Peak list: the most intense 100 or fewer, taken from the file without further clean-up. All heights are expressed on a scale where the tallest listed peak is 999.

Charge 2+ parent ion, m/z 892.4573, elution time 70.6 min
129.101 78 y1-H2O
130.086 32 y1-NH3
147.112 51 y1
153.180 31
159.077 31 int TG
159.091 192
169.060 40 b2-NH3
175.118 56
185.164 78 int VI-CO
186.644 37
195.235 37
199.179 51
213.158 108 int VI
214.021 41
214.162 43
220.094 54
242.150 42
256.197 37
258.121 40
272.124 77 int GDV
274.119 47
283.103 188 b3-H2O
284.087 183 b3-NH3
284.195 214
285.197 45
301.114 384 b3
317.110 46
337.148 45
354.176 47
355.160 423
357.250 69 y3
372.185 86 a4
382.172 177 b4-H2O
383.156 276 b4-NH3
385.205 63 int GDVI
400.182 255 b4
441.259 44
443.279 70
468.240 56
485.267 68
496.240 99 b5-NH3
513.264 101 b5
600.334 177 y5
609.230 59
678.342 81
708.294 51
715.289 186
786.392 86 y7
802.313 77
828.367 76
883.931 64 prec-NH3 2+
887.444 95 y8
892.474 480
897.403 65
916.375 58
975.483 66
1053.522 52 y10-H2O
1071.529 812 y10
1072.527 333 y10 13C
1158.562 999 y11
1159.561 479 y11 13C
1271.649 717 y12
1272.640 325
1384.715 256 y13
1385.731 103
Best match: QGDVIISPSTGENEPIK
ID confidence: 99%
Modified residues: none; Theoretical neutral mass: 1782.9000 Da; Intensity explained: 66%; Backbone bonds with an ion: 10 of 16; Source protein: Inverted formin-2 (MEDL_12791, A0A8S3QS70); Position in protein: 383-399; Organism: Mytilus edulis; Precursor neutral mass: 1782.900 Da

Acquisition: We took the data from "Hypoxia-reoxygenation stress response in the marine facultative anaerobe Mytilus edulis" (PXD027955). The sample under study is from Mytilus edulis. Sample details: material: digestive gland mitochondria; extract: phosphoprotein enrichment; treatment: hypoxia-reoxygenation (10 min anoxia, 15 min reoxygenation). Digestion of the proteins employed trypsin. Measured on Q Exactive.